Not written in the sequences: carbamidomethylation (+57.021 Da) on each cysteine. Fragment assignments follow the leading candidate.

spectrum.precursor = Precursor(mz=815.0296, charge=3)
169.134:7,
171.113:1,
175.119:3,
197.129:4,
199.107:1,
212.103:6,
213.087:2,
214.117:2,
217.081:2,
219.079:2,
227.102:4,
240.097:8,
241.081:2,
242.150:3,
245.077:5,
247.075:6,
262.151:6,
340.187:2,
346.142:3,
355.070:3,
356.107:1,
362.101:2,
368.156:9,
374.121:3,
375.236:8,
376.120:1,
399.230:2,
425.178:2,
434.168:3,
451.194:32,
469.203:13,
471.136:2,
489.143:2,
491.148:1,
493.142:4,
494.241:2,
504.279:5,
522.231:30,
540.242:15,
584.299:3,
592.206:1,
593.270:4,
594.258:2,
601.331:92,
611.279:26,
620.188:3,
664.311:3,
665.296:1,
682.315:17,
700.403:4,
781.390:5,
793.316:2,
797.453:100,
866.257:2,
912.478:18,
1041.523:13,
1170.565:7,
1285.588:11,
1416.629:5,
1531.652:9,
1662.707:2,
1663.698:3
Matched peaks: {"169.13": "int PV-CO", "171.11": "int AV", "175.12": "y1", "197.13": "int PV", "199.11": "int PE-CO", "212.10": "a2", "213.09": "int DP", "214.12": "int AAA", "217.08": "int DE-CO", "219.08": "int MD-CO", "227.10": "int PE", "240.10": "b2", "242.15": "int AAV", "245.08": "int DE", "247.08": "int MD", "262.15": "y2", "340.19": "int PEI", "346.14": "int VMD", "356.11": "int DEE-H2O", "362.10": "int DMD", "368.16": "b3", "374.12": "int DEE", "375.24": "y3", "376.12": "int MDE", "399.23": "y7(2+)", "451.19": "b4-H2O", "469.20": "b4", "491.15": "int DMDE", "493.14": "int MDMD", "504.28": "y4", "522.23": "b5-H2O", "540.24": "b5", "584.30": "y5-NH3", "593.27": "b6-H2O", "594.26": "b6-NH3", "601.33": "y5", "611.28": "b6", "664.31": "b7-H2O", "665.30": "b7-NH3", "682.32": "b7", "700.40": "y6", "781.39": "b8", "797.45": "y7", "912.48": "y8", "1041.52": "y9", "1170.57": "y10", "1285.59": "y11", "1416.63": "y12", "1531.65": "y13", "1662.71": "y14", "1663.70": "y14+i"}
Proposed peptide: [Gln->pyro-Glu]-QQQTAAAVMDMDEEDPVPEISR
Estimated probability: 99%
Mods: cyclisation to pyroglutamate on the N-terminus; Theoretical neutral mass: 2442.0679 Da; Error: -0.4 ppm; Order taken from the database: Q1-Q2

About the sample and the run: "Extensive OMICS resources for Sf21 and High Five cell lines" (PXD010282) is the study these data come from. Species listed for the study: Spodoptera frugiperda and Trichoplusia ni. Sample details: strain: High Five; material: cells; extract: tryptic peptides, high pH reversed-phase prefractionated; method: MaxQuant Andromeda peak list, HCD FTMS. Digest: trypsin. These are deconvoluted peaks, so an ion of higher charge, the precursor included, can appear at its 1+ m/z.